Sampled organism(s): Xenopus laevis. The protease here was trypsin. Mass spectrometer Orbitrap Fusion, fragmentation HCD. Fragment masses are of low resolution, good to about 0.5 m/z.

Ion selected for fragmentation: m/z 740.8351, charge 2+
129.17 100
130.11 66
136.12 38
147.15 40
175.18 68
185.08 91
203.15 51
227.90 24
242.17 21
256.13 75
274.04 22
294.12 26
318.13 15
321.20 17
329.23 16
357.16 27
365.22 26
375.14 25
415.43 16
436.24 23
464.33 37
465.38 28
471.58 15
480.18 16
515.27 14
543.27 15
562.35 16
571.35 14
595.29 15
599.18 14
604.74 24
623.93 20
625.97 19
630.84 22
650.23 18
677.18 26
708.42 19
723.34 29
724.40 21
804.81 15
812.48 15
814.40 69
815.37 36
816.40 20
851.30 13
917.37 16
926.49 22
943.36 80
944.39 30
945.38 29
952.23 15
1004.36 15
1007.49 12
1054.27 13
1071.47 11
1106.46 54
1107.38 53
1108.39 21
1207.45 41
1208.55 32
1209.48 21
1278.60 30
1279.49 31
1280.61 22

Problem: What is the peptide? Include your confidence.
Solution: TTATYESCSTAAFK
Conf.: secure

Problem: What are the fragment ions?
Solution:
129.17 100 y1-H2O
130.11 66 ?
136.12 38 immonium Y
147.15 40 y1
175.18 68 a2
185.08 91 b2-H2O
203.15 51 b2
227.90 24 ?
242.17 21 ?
256.13 75 b3-H2O
274.04 22 b3
294.12 26 y2
318.13 15 ?
321.20 17 ?
329.23 16 ?
357.16 27 b4-H2O
365.22 26 y3
375.14 25 b4
415.43 16 ?
436.24 23 y4
464.33 37 ?
465.38 28 ?
471.58 15 ?
480.18 16 ?
515.27 14 ?
543.27 15 ?
562.35 16 ?
571.35 14 ?
595.29 15 ?
599.18 14 ?
604.74 24 ?
623.93 20 ?
625.97 19 ?
630.84 22 ?
650.23 18 ?
677.18 26 ?
708.42 19 ?
723.34 29 ?
724.40 21 ?
804.81 15 ?
812.48 15 ?
814.40 69 y8
815.37 36 y8 13C
816.40 20 ?
851.30 13 ?
917.37 16 ?
926.49 22 y9-NH3 or b9-H2O
943.36 80 y9
944.39 30 ?
945.38 29 ?
952.23 15 ?
1004.36 15 ?
1007.49 12 ?
1054.27 13 ?
1071.47 11 ?
1106.46 54 y10
1107.38 53 ?
1108.39 21 ?
1207.45 41 y11
1208.55 32 y11 13C
1209.48 21 ?
1278.60 30 y12
1279.49 31 ?
1280.61 22 ?